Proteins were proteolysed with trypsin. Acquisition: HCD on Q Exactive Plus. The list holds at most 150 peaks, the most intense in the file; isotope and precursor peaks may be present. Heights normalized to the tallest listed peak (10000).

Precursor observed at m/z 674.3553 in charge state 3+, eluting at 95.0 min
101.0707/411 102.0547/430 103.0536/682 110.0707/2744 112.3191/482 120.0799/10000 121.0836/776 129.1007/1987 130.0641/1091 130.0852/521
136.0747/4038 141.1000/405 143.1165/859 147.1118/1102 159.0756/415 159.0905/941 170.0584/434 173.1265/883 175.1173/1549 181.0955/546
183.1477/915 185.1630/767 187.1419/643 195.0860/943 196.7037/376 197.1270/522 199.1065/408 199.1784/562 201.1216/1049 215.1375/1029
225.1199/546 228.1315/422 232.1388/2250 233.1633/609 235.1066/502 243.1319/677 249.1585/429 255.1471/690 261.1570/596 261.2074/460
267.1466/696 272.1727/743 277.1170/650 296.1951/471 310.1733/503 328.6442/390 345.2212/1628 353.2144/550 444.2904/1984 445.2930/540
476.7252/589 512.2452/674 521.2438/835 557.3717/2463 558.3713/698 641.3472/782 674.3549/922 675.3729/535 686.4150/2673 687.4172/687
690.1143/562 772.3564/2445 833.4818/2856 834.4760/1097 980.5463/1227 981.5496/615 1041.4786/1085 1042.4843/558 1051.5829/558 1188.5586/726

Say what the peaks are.
175.12 -> y1 | 232.14 -> y2 | 345.22 -> y3 | 444.29 -> y4 | 557.37 -> y5 | 686.42 -> y6 | 833.48 -> y7 | 980.55 -> y8 | 1051.58 -> y9 | 772.36 -> b6 | 521.24 -> b9²⁺ | 1188.56 -> b10 | 476.73 -> b8-H2O²⁺ | 512.25 -> b9-H2O²⁺ | 181.10 -> int PT-H2O | 199.11 -> int PT | 215.14 -> int EL-CO | 225.12 -> int EL-H2O | 243.13 -> int EL | 277.12 -> int FE | 101.07 -> imm(Q) | 102.05 -> imm(E) | 110.07 -> imm(H) | 120.08 -> imm(F) | 136.07 -> imm(Y) | 121.08 -> imm(F) iso1 | 445.29 -> y4 iso1 | 558.37 -> y5 iso1 | 687.42 -> y6 iso1 | 981.55 -> y8 iso1

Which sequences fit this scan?
  TQHYELPTAFFELVLGR [0.99]

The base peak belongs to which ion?
You are looking at imm(F) at m/z 120.0799, which corresponds to the immonium ion of phenylalanine.